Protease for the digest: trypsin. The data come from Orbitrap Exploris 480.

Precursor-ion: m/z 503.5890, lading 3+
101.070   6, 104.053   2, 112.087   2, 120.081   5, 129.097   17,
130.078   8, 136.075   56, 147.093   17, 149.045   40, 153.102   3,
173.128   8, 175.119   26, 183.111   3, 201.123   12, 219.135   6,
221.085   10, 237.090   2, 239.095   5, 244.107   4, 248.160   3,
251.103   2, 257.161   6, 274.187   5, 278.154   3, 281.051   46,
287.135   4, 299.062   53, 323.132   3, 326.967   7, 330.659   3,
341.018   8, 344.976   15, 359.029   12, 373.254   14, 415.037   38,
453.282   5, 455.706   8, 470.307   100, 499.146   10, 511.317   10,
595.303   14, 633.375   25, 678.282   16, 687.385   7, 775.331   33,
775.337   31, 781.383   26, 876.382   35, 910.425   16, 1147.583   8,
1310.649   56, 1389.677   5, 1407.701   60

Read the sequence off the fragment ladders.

Neutral mass 1507.745 Da (precursor m/z 503.5890, 3+).

y series read C-terminus first; origin at water plus a proton (19.018):
y1 175.119: +156.101 = R
y2 274.187: +99.068 = V
y3 373.254: +99.067 = V
y4 470.307: +97.053 = P
y5 633.375: +163.068 = Y
y? 1147.583: +514.208 = an unresolved gap
y? 1310.649: +163.066 = Y
y? 1407.701: +97.052 = P
Step from the final y ion to the whole peptide (MH+): 101.05 = T

From these steps alone: TPY[514.208 Da]YPVVR.

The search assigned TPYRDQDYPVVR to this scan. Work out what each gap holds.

514.208 Da is RDQD, whose residues add up to 514.214.
Calculated mass 1507.742 Da; observed 1507.745 Da.

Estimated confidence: 99%
Labelled peaks: 470.307 = y4, 1407.701 = y11, 136.075 = imm. Y, 1310.649 = y10, 876.382 = b7, 775.337 = int PYRDQD, 175.119 = y1, 633.375 = y5, 373.254 = y3, 1147.583 = y9, 101.070 = imm. Q, 257.161 = y2-NH3, 1389.677 = y11-H2O, 274.187 = y2, 453.282 = y4-NH3, 112.087 = imm. R-NH3